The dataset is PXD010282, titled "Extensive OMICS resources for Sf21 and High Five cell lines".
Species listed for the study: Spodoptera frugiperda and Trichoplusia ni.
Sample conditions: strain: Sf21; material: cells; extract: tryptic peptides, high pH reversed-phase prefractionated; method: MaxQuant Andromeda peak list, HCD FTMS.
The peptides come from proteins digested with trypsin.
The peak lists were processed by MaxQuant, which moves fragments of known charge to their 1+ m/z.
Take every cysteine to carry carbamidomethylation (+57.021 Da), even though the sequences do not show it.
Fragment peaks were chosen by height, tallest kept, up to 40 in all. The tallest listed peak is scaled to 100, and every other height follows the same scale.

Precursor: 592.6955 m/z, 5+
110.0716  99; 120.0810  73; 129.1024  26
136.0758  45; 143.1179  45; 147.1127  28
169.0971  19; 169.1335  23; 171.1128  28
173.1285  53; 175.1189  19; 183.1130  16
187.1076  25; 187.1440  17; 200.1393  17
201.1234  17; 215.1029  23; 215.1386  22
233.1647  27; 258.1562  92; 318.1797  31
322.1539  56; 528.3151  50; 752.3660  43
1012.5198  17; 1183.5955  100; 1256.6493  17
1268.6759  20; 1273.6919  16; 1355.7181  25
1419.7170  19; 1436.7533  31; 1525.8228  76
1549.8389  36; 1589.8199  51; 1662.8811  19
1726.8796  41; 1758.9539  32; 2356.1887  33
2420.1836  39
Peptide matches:
1. VDEPVHDVNDLHGIVGANIQRPFDM(+15.99)R (0.90)
Formula: C127H199N39O41S | Error: +0.2 ppm | Measured neutral mass: 2958.441 Da
Annotated peaks:
mz,ion
175.1189,y1
322.1539,y2
1419.7170,y12
1589.8199,y14
1726.8796,y15
2420.1836,y21
215.1029,b2
258.1562,y2-CH4SO
1256.6493,y11-CH4SO
1355.7181,y12-CH4SO
1525.8228,y14-CH4SO
1662.8811,y15-CH4SO
2356.1887,y21-CH4SO
187.1076,a2
110.0716,imm H
120.0810,imm F